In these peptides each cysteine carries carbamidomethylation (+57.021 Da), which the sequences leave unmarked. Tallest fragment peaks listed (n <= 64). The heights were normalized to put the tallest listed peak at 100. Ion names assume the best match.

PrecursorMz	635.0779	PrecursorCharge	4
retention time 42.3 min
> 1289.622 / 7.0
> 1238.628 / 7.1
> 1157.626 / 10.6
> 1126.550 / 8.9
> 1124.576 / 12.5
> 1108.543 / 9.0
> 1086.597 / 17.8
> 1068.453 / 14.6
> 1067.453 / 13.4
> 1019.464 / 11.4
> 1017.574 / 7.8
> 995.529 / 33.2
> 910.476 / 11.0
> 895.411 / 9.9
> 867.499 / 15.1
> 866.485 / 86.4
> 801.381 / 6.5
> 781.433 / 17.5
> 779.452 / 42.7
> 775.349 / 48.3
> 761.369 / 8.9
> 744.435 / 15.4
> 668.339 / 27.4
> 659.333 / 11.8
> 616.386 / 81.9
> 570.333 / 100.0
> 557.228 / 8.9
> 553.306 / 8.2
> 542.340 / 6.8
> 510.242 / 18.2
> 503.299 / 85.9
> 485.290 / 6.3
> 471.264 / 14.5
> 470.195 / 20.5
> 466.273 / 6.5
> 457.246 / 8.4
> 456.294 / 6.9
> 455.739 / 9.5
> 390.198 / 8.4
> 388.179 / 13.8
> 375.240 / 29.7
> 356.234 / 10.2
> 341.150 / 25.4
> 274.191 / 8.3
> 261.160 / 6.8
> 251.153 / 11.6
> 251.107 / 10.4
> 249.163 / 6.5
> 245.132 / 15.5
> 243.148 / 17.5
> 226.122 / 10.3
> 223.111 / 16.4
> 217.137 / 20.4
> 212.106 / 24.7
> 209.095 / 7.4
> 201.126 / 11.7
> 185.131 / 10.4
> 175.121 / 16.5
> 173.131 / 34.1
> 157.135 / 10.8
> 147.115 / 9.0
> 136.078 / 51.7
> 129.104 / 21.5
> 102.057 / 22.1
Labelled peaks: {"136.078": "immonium Y", "147.115": "y1", "226.122": "b3-NH3", "243.148": "b3", "553.306": "b6-H2O", "668.339": "b7-H2O", "801.381": "b8"}
Proposed sequence: GGKVTQDDLYESMKETAGPAALQK
Match confidence: 60%
Could also be: none of these 40%
Neutral mass: 2536.282 Da

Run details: Sample conditions: material: bacterial cells; medium: meat simulation medium; time: exponential growth phase. Digestion of the proteins employed trypsin. Instrument = Q Exactive HF-X; fragmentation = HCD.